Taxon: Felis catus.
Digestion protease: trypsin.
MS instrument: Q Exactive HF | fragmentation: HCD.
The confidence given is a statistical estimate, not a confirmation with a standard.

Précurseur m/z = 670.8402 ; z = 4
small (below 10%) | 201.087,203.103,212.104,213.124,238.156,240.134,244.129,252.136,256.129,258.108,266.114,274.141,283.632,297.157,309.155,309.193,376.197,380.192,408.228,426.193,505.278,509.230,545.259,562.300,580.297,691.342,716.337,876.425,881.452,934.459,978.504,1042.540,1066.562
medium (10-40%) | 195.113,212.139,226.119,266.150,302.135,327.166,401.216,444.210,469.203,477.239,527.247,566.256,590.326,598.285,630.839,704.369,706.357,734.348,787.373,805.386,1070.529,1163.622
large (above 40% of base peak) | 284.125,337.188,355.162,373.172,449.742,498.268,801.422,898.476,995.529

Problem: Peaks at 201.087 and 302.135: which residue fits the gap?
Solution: The gap amounts to 101.048; the matching residue is threonine (T) at residue mass 101.048.

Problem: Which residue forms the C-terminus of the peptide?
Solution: Residue: arginine (R).

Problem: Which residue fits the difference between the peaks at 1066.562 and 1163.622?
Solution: Peak-to-peak difference 97.060; matches proline (P), residue mass 97.053.

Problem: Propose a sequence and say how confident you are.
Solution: (+42.01)-SATAATAPPAAPAGEGGPPAPPPNLTSNR - firm, 99%

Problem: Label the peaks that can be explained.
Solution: y3 (376.197); y4 (477.239); y5 (590.326); y6 (704.369); y7 (801.422); y7(2+) (401.216); y8 (898.476); y8(2+) (449.742); y9 (995.529); y9(2+) (498.268); y10 (1066.562); y11 (1163.622); y12(2+) (630.839); b2 (201.087); b3 (302.135); b4 (373.172); b5 (444.210); b6 (545.259); y9-NH3 (978.504); b3-H2O (284.125); b4-H2O (355.162); b6-H2O (527.247); b7-H2O (598.285); b11-H2O (934.459); a3 (274.141); internal PP (195.113); internal PN (212.104); internal PAG (226.119); internal PAA (240.134); internal ATA (244.129); internal GPP (252.136); internal AGE (258.108); internal APP (266.150); internal APAG (297.157); internal PPN (309.155); internal APPA (337.188); internal PAAPA (408.228); internal PAGEGG (469.203); internal PPAAPA (505.278)

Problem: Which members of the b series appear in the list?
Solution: b2, b3, b4, b5 and b6.

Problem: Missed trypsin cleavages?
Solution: None present.

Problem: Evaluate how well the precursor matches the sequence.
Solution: The calculated m/z equals 670.8386; accordingly, the error equals +2.4 ppm.